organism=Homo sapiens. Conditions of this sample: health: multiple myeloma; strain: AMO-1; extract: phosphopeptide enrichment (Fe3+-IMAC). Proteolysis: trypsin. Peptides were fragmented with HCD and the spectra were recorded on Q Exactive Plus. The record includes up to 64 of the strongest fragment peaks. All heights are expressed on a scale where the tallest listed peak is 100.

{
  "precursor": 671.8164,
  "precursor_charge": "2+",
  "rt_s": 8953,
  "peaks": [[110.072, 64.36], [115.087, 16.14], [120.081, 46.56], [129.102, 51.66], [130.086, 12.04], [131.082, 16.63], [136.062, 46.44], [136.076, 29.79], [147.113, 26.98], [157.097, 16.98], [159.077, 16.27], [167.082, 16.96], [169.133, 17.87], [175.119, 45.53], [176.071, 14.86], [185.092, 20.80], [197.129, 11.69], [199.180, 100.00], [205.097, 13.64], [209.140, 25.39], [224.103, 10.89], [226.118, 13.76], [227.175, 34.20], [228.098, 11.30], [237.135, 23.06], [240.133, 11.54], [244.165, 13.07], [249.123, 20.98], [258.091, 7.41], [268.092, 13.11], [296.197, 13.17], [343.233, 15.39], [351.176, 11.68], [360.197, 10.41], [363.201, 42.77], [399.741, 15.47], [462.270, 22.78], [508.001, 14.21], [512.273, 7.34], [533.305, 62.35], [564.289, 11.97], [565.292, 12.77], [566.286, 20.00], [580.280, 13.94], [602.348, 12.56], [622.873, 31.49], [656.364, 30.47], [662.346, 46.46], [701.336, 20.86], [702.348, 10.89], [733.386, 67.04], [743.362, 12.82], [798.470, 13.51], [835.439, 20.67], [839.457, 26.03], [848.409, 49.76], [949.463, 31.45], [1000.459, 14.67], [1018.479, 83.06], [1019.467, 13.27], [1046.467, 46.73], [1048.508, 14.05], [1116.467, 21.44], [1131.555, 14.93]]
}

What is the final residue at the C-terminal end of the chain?
Arginine [R].

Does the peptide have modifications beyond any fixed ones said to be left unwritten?
Yep: phosphorylation on S3.

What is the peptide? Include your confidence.
#1 LLS(ph)TDAEAVSTR 99%

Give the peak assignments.
| m/z | ion |
|---|---|
| 175.119 | y(1) |
| 199.180 | a(2) |
| 227.175 | b(2) |
| 296.197 | b(3)-H3PO4 |
| 363.201 | y(3) |
| 462.270 | y(4) |
| 512.273 | b(5)-H3PO4 |
| 533.305 | y(5) |
| 566.286 | y(11)-H3PO4(2+) |
| 662.346 | y(6) |
| 733.386 | y(7) |
| 848.409 | y(8) |
| 949.463 | y(9) |
| 1018.479 | y(10)-H3PO4 |
| 1116.467 | y(10) |
| 1131.555 | y(11)-H3PO4 |